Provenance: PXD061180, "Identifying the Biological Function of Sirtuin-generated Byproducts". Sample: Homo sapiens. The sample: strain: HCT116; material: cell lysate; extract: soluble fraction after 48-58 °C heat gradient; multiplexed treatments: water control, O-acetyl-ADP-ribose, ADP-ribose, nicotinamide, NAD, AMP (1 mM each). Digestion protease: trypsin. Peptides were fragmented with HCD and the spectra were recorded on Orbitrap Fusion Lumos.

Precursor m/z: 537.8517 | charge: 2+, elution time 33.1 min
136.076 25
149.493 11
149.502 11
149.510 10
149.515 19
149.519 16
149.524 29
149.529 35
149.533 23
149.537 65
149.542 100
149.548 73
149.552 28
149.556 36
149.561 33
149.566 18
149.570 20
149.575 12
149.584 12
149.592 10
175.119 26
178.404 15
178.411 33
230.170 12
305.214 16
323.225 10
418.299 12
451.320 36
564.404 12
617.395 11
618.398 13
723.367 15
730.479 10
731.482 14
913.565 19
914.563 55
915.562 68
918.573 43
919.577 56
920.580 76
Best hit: (tmtpro)-IAQLVAR (55%) / (tmtpro)-LQALGLR (35%)
Observed mass: 1073.689 Da
Fragment assignments (best match):
175.119  y1
418.299  b1
617.395  b3
730.479  b4
305.214  cleaved tag